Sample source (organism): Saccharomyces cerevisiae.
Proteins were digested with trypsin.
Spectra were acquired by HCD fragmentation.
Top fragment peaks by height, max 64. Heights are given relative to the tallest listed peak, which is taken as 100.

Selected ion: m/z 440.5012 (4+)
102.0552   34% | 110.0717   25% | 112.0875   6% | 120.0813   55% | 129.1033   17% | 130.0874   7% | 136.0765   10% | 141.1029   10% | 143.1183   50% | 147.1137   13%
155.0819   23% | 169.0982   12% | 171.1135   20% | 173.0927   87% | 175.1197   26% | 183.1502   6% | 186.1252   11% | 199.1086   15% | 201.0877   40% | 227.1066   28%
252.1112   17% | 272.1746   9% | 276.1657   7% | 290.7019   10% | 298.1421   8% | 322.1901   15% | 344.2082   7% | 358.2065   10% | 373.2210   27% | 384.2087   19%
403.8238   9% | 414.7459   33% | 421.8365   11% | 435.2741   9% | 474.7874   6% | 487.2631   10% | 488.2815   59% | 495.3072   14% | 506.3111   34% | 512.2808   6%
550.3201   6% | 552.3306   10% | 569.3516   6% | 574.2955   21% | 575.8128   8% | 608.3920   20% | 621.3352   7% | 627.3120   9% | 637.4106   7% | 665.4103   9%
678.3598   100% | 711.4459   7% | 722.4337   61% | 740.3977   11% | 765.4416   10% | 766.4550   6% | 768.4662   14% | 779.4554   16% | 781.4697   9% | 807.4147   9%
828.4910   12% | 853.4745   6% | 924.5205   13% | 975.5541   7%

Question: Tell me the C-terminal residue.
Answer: Arginine (R).

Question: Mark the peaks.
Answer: 175.1197 y1, 276.1657 y2, 373.2210 y3, 487.2631 y4, 574.2955 y5, 252.1112 b2, 358.2065 b6++, 828.4910 b7, 414.7459 b7++, 975.5541 b8, 488.2815 b8++, 384.2087 y7-NH3++, 110.0717 imm. H, 112.0875 imm. R-NH3, 120.0813 imm. F

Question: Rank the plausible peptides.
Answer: HNPRPIIFPLSNPTR 99%

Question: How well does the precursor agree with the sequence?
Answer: The computed m/z is 440.4995; the error is therefore +3.8 ppm.

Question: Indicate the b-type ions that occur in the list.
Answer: b2, b6, b7 and b8.